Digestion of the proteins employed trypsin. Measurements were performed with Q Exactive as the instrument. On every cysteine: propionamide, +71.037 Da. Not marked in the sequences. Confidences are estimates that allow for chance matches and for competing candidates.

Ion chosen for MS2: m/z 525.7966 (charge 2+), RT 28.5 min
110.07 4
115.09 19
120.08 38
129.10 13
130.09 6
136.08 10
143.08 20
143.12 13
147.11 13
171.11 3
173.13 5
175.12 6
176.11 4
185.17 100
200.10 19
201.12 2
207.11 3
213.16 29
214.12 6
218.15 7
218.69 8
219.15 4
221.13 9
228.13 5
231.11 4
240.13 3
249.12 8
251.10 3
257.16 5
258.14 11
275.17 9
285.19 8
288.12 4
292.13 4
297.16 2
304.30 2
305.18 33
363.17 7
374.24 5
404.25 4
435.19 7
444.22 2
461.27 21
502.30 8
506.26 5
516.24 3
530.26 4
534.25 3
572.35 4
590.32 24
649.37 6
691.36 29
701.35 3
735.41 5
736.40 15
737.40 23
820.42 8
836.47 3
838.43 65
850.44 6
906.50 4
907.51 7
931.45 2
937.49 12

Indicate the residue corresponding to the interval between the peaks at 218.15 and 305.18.
Here the gap is 87.03, a match for serine (S) with its residue mass of 87.03.

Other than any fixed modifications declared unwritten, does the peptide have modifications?
No.

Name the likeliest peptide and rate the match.
LVFTEGVSAK
Estimated confidence: secure
Other contenders: none found

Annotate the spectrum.
Imm-F = 120.08 | y1-H2O = 129.10 | y1-NH3 = 130.09 | y1 = 147.11 | a2 = 185.17 | y2-NH3 = 201.12 | b2 = 213.16 | y2 = 218.15 | internal FT-CO = 221.13 | internal FT-H2O = 231.11 | internal VSA-H2O = 240.13 | internal FT = 249.12 | internal VSA = 258.14 | internal TEG = 288.12 | y3 = 305.18 | y4 = 404.25 | internal FTEG = 435.19 | b4 = 461.27 | b5 = 590.32 | y7 = 691.36 | y8-H2O = 820.42 | y8 = 838.43